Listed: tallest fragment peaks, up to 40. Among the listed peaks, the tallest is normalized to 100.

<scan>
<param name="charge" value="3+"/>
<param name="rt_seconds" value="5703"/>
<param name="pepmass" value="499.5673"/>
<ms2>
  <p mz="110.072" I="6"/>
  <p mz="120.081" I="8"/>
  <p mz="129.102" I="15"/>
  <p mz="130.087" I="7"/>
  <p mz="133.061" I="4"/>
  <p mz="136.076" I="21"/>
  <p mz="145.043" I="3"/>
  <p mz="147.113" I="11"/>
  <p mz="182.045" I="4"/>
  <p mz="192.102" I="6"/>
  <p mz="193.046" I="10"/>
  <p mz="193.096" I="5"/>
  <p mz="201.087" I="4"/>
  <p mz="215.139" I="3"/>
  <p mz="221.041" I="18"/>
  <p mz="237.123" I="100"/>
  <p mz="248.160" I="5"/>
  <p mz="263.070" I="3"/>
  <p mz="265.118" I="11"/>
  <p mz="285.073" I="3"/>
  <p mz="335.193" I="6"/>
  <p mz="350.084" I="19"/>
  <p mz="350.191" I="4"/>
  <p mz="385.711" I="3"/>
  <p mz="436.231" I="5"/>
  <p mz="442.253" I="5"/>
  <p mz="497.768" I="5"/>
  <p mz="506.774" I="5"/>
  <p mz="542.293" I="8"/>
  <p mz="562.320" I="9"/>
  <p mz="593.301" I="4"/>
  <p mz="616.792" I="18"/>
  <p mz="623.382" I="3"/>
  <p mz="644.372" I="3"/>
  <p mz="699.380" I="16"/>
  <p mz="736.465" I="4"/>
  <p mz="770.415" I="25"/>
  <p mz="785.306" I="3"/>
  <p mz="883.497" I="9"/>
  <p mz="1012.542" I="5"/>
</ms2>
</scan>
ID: TYC[+45.9877]AEIAHNISTK (confidence 0.90)
Source protein: Large ribosomal subunit protein eL32y (RPL32B, Q9FHG2) | Protein positions: 92-104 | Protein's organism: Arabidopsis thaliana | Measured neutral mass: 1495.680 Da
Ion assignments: imm H = 110.072; y1-H2O = 129.102; y1-NH3 = 130.087; imm Y = 136.076; y1 = 147.113; internal C[+45.9877]A-CO = 193.046; internal AE = 201.087; internal C[+45.9877]A = 221.041; a2 = 237.123; y2 = 248.160; b2 = 265.118; y3 = 335.193; internal C[+45.9877]AE = 350.084; y6²⁺ = 350.191; y7²⁺ = 385.711; internal IAHN = 436.231; y8²⁺ = 442.253; y9-H2O²⁺ = 497.768; y9²⁺ = 506.774; y10²⁺ = 542.293; y5 = 562.320; y11²⁺ = 616.792; y6 = 699.380; y7 = 770.415; y8 = 883.497; y9 = 1012.542

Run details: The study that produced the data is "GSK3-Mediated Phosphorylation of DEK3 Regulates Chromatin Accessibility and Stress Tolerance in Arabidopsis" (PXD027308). organism=Arabidopsis thaliana. Sample conditions: material: seedling nuclei; time: 10 days old; genotype: DEK3 T313A-GFP (phospho-null); treatment: GFP immunoprecipitation; extract: anti-GFP pull-down of cross-linked nuclear extract. Enzymatic digestion was performed using trypsin. Instrument: Q Exactive; fragmentation: HCD.